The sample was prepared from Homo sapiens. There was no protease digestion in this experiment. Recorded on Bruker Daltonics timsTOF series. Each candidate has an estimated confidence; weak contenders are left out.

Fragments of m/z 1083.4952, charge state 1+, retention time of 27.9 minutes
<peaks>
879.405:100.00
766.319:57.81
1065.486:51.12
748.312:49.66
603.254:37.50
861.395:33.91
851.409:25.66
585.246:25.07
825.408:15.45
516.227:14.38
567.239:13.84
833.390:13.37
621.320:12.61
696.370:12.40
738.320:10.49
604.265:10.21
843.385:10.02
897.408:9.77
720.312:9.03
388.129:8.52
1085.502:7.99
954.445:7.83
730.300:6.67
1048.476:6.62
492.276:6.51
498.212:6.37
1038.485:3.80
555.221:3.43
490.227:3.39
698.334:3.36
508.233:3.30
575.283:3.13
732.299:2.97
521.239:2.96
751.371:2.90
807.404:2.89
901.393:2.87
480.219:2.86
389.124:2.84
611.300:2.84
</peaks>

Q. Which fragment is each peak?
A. 696.370: y5 | 825.408: y6 +E | 954.445: y7 +E | 388.129: b3 +EEE | 516.227: b4 +K | 603.254: b5 +S | 766.319: b6 +Y | 879.405: b7 +L | 807.404: y6-H2O | 498.212: b4-H2O | 585.246: b5-H2O | 748.312: b6-H2O | 861.395: b7-H2O | 738.320: a6 | 851.409: a7 | 1065.486: parent-H2O | 492.276: int. KSYL | 508.233: int. EKSY | 604.265: b5 isotope

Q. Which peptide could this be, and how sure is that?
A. EEEKSYLW
Match confidence: near certain

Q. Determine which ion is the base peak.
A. mz=879.405; ion=b7; description=the first 7 residues (EEEKSYL), charge 1+

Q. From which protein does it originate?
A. E3 ubiquitin-protein ligase TRIM38 (TRIM38, O00635), residues 192 to 199.